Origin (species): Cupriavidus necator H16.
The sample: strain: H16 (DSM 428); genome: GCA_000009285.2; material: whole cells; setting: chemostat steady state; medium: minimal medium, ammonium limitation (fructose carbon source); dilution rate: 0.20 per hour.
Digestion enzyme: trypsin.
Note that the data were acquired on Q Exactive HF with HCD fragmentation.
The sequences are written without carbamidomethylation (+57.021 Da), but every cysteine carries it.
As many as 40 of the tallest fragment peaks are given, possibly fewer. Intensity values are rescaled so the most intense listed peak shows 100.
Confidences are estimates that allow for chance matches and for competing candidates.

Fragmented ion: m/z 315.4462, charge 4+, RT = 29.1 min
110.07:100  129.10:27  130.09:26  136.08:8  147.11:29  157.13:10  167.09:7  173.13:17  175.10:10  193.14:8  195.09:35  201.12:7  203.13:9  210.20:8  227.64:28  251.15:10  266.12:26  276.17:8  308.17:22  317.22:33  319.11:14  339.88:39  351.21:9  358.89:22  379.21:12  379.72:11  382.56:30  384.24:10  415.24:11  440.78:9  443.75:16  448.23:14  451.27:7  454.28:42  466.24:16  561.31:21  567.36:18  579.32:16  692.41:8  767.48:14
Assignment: IAGHLSIIHGIK (prob. 0.50); IAGHLSIIHGLK (prob. 0.50)
These differ only by I and L, which have the same mass.
Neutral mass: 1257.756 Da
Peak identities under the best match:
H immonium 110.07
y1-18 129.10
y1-17 130.09
y1 147.11
a2 157.13
internal GH-28 167.09
internal LS-28 173.13
internal GH 195.09
internal LS 201.12
y4^2+ 227.64
internal HL 251.15
internal AGH 266.12
internal GHL 308.17
y3 317.22
y9^3+ 339.88
a4 351.21
y10^3+ 358.89
b4 379.21
y11^3+ 382.56
y7^2+ 384.24
y8^2+ 440.78
internal HLSI 451.27
y4 454.28
b6-18 561.31
y5 567.36
b6 579.32
b7 692.41
y7 767.48